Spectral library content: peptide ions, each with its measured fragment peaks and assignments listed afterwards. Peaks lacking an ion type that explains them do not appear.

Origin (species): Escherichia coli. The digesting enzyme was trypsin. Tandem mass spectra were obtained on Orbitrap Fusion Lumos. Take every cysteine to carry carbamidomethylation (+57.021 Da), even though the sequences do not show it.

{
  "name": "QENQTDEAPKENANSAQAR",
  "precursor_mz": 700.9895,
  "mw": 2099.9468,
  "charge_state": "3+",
  "mz_array": [226.155,230.113,241.082,243.109,258.109,344.156,354.140,355.125,372.152,445.252,483.184,532.284,544.775,584.231,584.789,593.302,601.258,615.289,628.821,646.326,684.336,693.342,694.986,699.256,717.363,741.848,750.855,792.375,792.868,801.379,827.316,831.406,856.895,865.408,898.352,899.344,913.424,922.429,960.448,986.951,1185.594],
  "intensity_array": [6,4,4,4,6,2,2,4,5,2,6,7,3,6,2,38,1,2,18,9,2,10,100,2,5,2,17,2,2,26,2,8,8,6,6,3,2,22,8,4,6],
  "ann": ["internal-PK","a2","b2-NH3","internal-NQ","b2","a3","b3-H2O","b3-NH3","b3","y4","b4-NH3","y5","y10++","b5-NH3","y11-NH3++","y11++","b5","y17+++","y12++","y6","y13-H2O++","y13++","p-H2O+++","b6-NH3","y7","y14-H2O++","y14++","y15-H2O++","y15-NH3++","y15++","b7-H2O","y8","y16-NH3++","y16++","b8-H2O","b8-NH3","y17-H2O++","y17++","y9","y18++","y11"]
}
Confidence in the match: 0.99

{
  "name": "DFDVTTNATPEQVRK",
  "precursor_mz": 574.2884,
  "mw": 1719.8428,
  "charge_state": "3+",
  "mz_array": [187.108,215.103,235.108,263.103,303.214,360.119,378.130,378.722,388.183,399.187,429.246,449.203,477.198,521.786,535.945,563.304,568.284,572.310,578.245,613.828,622.833,672.367,720.876,721.376,729.881,756.436,857.483,928.519,1042.563,1143.609],
  "intensity_array": [5,3,66,23,2,2,33,3,2,2,2,3,6,5,2,2,5,14,2,3,76,31,3,5,100,28,10,5,4,3],
  "ann": ["internal-DV-CO","internal-DV","a2","b2","y2","b3-H2O","b3","y6++","internal-TTNA","internal-ATPE","y7++","a4","b4","y9++","y14+++","y10-H2O++","p-H2O+++","y10++","b5","y11-H2O++","y11++","y12++","y13-H2O++","y13-H2O++ iso1","y13++","y6","y7","y8","y9","y10"]
}
Confidence in the match: 0.99

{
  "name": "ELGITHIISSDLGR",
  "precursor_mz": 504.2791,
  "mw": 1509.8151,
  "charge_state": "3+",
  "mz_array": [173.128,201.123,215.139,225.123,229.118,232.140,239.114,243.134,317.661,345.225,352.198,395.229,409.220,423.570,430.255,460.251,496.277,498.276,499.275,540.793,547.284,549.799,606.341,616.306,633.335,634.315,634.851,746.419,747.400,859.501,860.484],
  "intensity_array": [49,22,30,13,7,10,17,8,5,19,14,12,6,5,5,13,6,9,12,5,25,70,6,5,9,62,100,26,24,7,19],
  "ann": ["internal-IS-CO","internal-IS","a2","b2-H2O","internal-DL","y2","internal-TH","b2","y6++","y3","internal-ITH","b4-H2O","internal-GITH","y12+++","b8-H2O++","y4","b5-H2O","p-H2O+++","y9++","y10-H2O++","y5","y10++","y11++","y6-H2O","b6-H2O","y6","y12++","b7-H2O","y7","b8-H2O","y8"]
}
Confidence in the match: 0.99

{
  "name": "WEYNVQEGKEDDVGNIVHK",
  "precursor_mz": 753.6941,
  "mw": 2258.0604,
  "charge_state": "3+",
  "mz_array": [159.092,200.139,228.134,284.172,288.134,316.129,655.839,667.389,720.360,747.691,748.019,766.457,775.879,784.389,833.923,881.484,890.944,963.471,963.966,972.476,1027.992,1036.997,1056.989,1125.553],
  "intensity_array": [23,20,13,15,13,33,8,15,6,8,71,9,14,14,13,6,26,6,9,100,9,29,6,7],
  "ann": ["imm. W","internal-VQ-CO","internal-VQ","y2","a2","b2","y12++","y6","y13++","p-H2O+++","p-NH3+++","y7","y14-NH3++","y14++","y15++","y8","y16++","y17-H2O++","y17-NH3++","y17++","y18-H2O++","y18++","b18++","y10"]
}
Confidence in the match: 0.99

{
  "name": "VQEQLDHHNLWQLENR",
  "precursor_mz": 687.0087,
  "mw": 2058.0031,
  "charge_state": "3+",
  "mz_array": [211.108,228.134,289.162,357.177,418.205,531.289,551.258,605.310,607.799,653.986,654.320,659.347,673.840,681.005,681.335,700.839,731.353,764.869,787.895,842.918,843.412,845.424,851.924,907.440,916.445,958.510,971.962,980.474,1072.552,1209.610],
  "intensity_array": [11,27,9,5,7,11,10,8,20,10,17,19,22,7,19,7,8,10,13,6,9,28,10,31,100,9,17,13,11,10],
  "ann": ["b2-NH3","b2","y2","b3","y3","y4","b9++","y9++","b10++","y15+++","y15+++ iso1","y5","y10++","p-H2O+++","p-NH3+++","b11++","y11++","b12++","y12++","y13-H2O++","y13-NH3++","y6","y13++","y14-H2O++","y14++","y7","y15-NH3++","y15++","y8","y9"]
}
Confidence in the match: 0.99

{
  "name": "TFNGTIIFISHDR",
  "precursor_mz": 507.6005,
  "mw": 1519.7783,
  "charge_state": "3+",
  "mz_array": [175.119,199.180,215.139,221.128,227.175,249.123,273.119,386.204,387.698,427.205,444.240,473.917,500.782,501.596,501.926,514.237,551.306,579.817,627.321,627.833,636.838,710.372,774.389,887.472,1000.556],
  "intensity_array": [9,16,20,91,8,24,6,3,4,4,5,5,3,8,12,23,5,19,17,6,100,8,37,28,10],
  "ann": ["y1","internal-II-CO","internal-TI","a2","internal-II","b2","y2-NH3","internal-NGTI","y6++","y3","y7++","y12+++","y8++","p-H2O+++","p-NH3+++","y4","y9++","y10++","y5","y11-H2O++","y11++","y12++","y6","y7","y8"]
}
Confidence in the match: 0.99